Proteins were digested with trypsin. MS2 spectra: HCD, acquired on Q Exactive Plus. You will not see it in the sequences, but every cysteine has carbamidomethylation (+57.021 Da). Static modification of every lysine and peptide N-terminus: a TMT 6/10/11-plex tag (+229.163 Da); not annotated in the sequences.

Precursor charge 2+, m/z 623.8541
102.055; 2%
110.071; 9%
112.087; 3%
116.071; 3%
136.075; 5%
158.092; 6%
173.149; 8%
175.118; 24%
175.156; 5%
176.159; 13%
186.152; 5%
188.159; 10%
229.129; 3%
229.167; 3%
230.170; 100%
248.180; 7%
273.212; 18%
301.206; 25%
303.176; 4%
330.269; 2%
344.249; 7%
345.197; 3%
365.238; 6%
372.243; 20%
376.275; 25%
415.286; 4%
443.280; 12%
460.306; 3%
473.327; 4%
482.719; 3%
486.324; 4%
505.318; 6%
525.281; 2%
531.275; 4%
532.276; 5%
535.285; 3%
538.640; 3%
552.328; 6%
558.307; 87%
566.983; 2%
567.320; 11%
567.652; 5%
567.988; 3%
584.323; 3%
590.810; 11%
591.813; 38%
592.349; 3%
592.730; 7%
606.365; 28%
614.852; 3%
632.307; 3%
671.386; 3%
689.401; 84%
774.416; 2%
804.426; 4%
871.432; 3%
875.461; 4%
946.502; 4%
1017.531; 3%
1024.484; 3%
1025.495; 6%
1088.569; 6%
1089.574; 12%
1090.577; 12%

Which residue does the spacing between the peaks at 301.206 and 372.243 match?
The gap amounts to 71.037; the matching residue is alanine (A) at residue mass 71.037.

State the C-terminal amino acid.
Lysine (K).

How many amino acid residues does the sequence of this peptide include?
Number of residues: 8.

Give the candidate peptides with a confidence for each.
AAADPSEK
Est. probability: 0.99

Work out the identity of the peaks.
imm(E) (102.055); tag ion (230.170); a1 (273.212); b1 (301.206); a2 (344.249); b2 (372.243); y1 (376.275); a3 (415.286); b3 (443.280); y2 (505.318); b4 (558.307); y3 (592.349); precursor-H2O 2+ (614.852); y4-H2O (671.386); y4 (689.401); y5 (804.426); b7 (871.432); y6 (875.461); y7 (946.502)

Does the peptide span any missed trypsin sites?
Missed cleavages: none.

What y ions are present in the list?
y1, y2, y3, y4, y5, y6 and y7.

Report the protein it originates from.
FK506-binding protein 15 (Fkbp15, Q6P9Q6), residues 875 to 882.

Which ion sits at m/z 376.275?
The signal at m/z 376.275 is annotated y1: the last residue (K), charge 1+.